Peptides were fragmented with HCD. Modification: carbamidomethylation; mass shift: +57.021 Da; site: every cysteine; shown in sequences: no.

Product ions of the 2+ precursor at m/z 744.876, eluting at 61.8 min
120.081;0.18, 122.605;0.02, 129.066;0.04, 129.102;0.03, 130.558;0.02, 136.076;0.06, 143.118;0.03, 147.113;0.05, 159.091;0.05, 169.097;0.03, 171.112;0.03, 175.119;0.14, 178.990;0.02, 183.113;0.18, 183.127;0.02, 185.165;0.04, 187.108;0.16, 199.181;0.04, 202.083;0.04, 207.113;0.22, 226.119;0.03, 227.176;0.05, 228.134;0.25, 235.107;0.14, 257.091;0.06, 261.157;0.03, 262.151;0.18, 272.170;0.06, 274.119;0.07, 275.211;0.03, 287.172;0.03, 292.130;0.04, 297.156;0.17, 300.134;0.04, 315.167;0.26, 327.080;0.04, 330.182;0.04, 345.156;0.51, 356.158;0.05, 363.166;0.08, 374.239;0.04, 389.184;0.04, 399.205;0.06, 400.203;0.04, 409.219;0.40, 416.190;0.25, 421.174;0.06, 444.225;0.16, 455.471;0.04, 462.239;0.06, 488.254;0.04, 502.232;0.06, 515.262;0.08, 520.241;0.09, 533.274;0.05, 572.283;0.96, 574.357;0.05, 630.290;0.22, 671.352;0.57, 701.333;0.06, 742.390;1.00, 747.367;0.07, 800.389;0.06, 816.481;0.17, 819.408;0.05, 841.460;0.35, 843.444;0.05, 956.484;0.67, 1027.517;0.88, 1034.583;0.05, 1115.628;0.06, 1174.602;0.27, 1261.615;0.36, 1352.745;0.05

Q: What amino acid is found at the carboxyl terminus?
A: R = arginine.

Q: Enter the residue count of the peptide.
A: 14 residues long.

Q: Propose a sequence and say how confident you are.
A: GAVSFADVAVYFSR
Est. probability: 99%

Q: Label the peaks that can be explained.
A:
175.119	y1+
262.151	y2+
409.219	y3+
572.283	y4+
671.352	y5+
742.390	y6+
841.460	y7+
956.484	y8+
1027.517	y9+
1174.602	y10+
1261.615	y11+
129.066	b2+
228.134	b3+
315.167	b4+
462.239	b5+
533.274	b6+
747.367	b8+
297.156	b4-H2O+
444.225	b5-H2O+
515.262	b6-H2O+
630.290	b7-H2O+
800.389	b9-H2O+
287.172	a4+
143.118	int(AV-CO)
169.097	int(VS-H2O)
171.112	int(AV)
187.108	int(VS)
207.113	int(SF-CO)
235.107	int(SF)
421.174	int(SFAD)
120.081	immonium F
136.076	immonium Y

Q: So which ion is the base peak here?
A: Assignment for m/z 742.390: y6+, i.e. the last 6 residues (AVYFSR), charge 1+.

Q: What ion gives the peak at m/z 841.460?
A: m/z 841.460 represents y7+, namely the last 7 residues (VAVYFSR), charge 1+.

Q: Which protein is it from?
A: Zinc finger protein 747 (ZNF747, Q9BV97), residues 35 to 48.

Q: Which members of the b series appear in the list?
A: b2, b3, b4, b5, b6 and b8.